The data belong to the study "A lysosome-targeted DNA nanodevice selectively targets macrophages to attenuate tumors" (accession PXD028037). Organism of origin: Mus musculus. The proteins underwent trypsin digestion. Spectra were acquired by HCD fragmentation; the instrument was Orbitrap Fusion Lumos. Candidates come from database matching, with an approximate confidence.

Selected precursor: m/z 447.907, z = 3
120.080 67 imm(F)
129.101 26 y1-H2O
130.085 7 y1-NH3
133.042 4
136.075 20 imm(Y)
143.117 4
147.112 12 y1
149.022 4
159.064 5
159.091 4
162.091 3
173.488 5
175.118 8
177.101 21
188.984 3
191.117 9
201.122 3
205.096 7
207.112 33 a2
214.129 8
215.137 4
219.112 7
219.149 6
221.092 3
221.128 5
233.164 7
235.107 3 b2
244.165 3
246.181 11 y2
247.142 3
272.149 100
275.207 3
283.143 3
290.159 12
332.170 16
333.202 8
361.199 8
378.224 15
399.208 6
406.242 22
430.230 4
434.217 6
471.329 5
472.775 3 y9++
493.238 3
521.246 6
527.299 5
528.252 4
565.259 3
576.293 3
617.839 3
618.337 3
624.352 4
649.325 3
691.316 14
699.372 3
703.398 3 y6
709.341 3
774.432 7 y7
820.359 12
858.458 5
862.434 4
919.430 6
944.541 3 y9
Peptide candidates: {"SFYGIADKVDVK": "confident"}
Modifications: none | Chemical formula: C62H96N14O19 | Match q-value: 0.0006 | Species: Mus musculus | Neutral mass: 1340.699 Da | Order taken from the database: S1-F2, G4-I5, D7-D10
Likely co-fragmented peptide: GFAFVEYESHR (3+, m/z 447.88): 175.118 y1 | 205.096 b2 | 399.208 y3 | 528.252 y4 | 691.316 y5 | 820.359 y6 | 919.430 y7